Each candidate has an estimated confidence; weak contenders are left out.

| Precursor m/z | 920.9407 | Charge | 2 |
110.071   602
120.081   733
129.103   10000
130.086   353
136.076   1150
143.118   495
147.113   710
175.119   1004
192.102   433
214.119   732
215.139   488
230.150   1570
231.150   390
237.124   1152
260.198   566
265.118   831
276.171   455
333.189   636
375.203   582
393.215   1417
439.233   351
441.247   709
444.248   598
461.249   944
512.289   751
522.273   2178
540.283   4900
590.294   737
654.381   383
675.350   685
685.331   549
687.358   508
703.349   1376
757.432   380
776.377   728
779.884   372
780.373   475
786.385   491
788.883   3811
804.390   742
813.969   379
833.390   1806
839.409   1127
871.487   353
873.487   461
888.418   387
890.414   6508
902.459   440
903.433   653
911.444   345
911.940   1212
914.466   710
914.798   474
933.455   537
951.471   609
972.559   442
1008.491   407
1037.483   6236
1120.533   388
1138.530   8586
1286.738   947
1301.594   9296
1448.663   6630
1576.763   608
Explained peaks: 175.119: y1 | 333.189: y3 | 461.249: y4 | 590.294: y5 | 776.377: y6 | 833.390: y7 | 890.414: y8 | 1037.483: y9 | 1138.530: y10 | 1301.594: y11 | 1448.663: y12 | 1576.763: y13 | 788.883: y13^2 | 839.409: y14^2 | 265.118: b2 | 393.215: b3 | 540.283: b4 | 703.349: b5 | 804.390: b6 | 951.471: b7 | 1008.491: b8 | 1120.533: y10-18 | 779.884: y13-18^2 | 780.373: y13-17^2 | 375.203: b3-18 | 522.273: b4-18 | 685.331: b5-18 | 786.385: b6-18 | 933.455: b7-18 | 237.124: a2 | 512.289: a4 | 675.350: a5 | 911.940: p-18^2 | 230.150: internal TK | 276.171: internal KF | 439.233: internal KFY | 120.081: imm F | 136.076: imm Y
Interpretation: YTKFYTFGGWEQSAR
How sure: confident, 99%
Modified residues: none
Chemical formula: C87H117N21O24
Calculated monoisotopic mass: 1839.8580 Da
Precursor mass error: +4.8 ppm
Share of listed intensity explained: 76%
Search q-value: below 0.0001
Protein: Methyl-coenzyme M reductase subunit alpha (mcrA, Q6LWZ5)
Residues: 24-38
Precursor neutral mass: 1839.867 Da

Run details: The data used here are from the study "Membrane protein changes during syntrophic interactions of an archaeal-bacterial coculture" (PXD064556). Species in the dataset: Nitratidesulfovibrio vulgaris str. Hildenborough and Methanococcus maripaludis S2. Recorded for this sample: treatment: monoculture; material: whole cells; medium: CCMA medium, anaerobic, 37 °C; time: stationary phase. Proteins were subjected to digestion with trypsin. The instrument in this experiment was Orbitrap Exploris 480; ions were fragmented by HCD.